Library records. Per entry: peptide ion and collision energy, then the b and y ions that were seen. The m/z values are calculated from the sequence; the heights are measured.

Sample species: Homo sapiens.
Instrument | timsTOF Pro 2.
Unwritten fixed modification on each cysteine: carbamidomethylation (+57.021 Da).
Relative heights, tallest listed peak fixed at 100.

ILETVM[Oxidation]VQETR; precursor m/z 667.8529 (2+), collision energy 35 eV
227.175	42	b2
276.167	35	y2
356.218	43	b3
405.209	39	y3
457.266	20	b4
533.268	24	y4
556.334	35	b5
632.336	100	y5
703.370	63	b6
779.372	76	y6
802.438	23	b7
878.440	22	y7
979.488	31	y8
1108.530	30	y9

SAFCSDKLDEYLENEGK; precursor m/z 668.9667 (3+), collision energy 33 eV
204.134	37	y2
306.145	48	b3
426.709	68	y7²⁺
447.220	100	y4
466.175	50	b4
512.724	79	b9²⁺
553.208	30	b5
576.262	93	y5
689.346	100	y6
726.846	44	y12²⁺
770.362	38	y13²⁺
796.329	40	b7
850.378	33	y14²⁺
852.410	42	y7
923.912	69	y15²⁺
959.430	40	y16²⁺
981.452	27	y8
1024.440	36	b9
1096.479	40	y9
1153.483	33	b10
1209.563	62	y10

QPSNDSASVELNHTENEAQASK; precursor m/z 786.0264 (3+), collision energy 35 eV
305.182	43	y3
489.230	38	y9²⁺
504.278	54	y5
557.760	67	y10²⁺
633.320	25	y6
671.323	43	y12²⁺
690.313	100	b13²⁺
735.845	22	y13²⁺
785.379	47	y14²⁺
787.322	33	b8
828.895	36	y15²⁺
907.929	89	y17²⁺
965.443	34	y18²⁺
977.453	28	y9
1065.980	41	y20²⁺

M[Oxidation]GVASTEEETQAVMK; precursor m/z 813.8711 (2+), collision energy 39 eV
205.064	94	b2
278.153	81	y2
304.133	88	b3
375.170	100	b4
377.222	58	y3
448.259	73	y4
462.202	68	b5
563.249	33	b6
576.317	68	y5
677.365	43	y6
692.292	79	b7
806.408	64	y7
935.450	37	y8
950.377	30	b9
1064.493	56	y9
1165.541	23	y10
1179.483	19	b11
1252.573	43	y11
1323.610	28	y12

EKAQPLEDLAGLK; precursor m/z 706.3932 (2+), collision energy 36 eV
258.145	63	b2
317.218	39	y3
329.182	69	b3
388.255	53	y4
457.241	100	b4
501.340	65	y5
554.293	30	b5
616.366	49	y6
745.409	25	y7
858.493	50	y8
911.447	46	b8
955.546	63	y9
1024.531	42	b9
1083.604	30	y10
1154.642	32	y11
1265.674	24	b12

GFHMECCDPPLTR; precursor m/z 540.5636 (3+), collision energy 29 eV
292.182	100	y5²⁺
342.156	41	b3
486.303	34	y4
583.356	60	y5
698.383	55	y6

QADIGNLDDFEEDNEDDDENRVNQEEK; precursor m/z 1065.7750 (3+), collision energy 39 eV
315.130	100	b3
428.214	15	b4
485.235	61	b5
599.278	82	b6
630.794	89	y10²⁺
688.308	79	y11²⁺
712.362	84	b7
746.368	72	y6
989.399	66	y16²⁺
1053.920	90	y17²⁺
1242.481	76	y20²⁺
1384.556	87	y23²⁺

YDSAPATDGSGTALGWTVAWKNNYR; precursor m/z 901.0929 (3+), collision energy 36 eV
279.098	46	b2
366.130	94	b3
437.167	30	b4
534.219	46	b5
566.268	58	y4
605.257	62	b6
669.341	100	y10²⁺
694.363	60	y5
697.852	46	y11²⁺
754.394	77	y12²⁺
951.480	35	y7
965.385	50	b10
998.487	37	y18²⁺
1049.011	85	y19²⁺
1050.548	48	y8
1084.530	50	y20²⁺
1133.056	58	y21²⁺
1151.596	44	y9
1168.575	62	y22²⁺
1394.696	50	y11

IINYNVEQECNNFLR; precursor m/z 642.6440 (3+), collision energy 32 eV
227.175	19	b2
288.203	24	y2
341.218	34	b3
412.198	22	y6²⁺
435.271	14	y3
476.719	22	y7²⁺
504.282	24	b4
540.748	2	y8²⁺
549.314	51	y4
618.325	25	b5
654.804	25	y10²⁺
663.357	100	y5
717.393	28	b6
823.388	59	y6
846.436	30	b7
952.431	26	y7
974.494	20	b8
1080.489	18	y8
1103.537	23	b9
1209.532	17	y9

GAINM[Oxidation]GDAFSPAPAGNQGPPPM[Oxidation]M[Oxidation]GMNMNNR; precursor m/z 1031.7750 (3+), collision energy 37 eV
356.193	70	b4
648.288	61	y5
675.277	62	b7
711.293	63	y12²⁺
739.804	5	y13²⁺
746.314	56	b8
836.350	100	y7
889.365	85	y16²⁺
893.382	55	b9
973.410	57	y18²⁺
980.414	41	b10
983.386	42	y8
1100.971	63	y21²⁺
1148.504	36	b12
1227.474	80	y10
1296.048	44	y25²⁺
1316.594	49	b14
1324.526	36	y11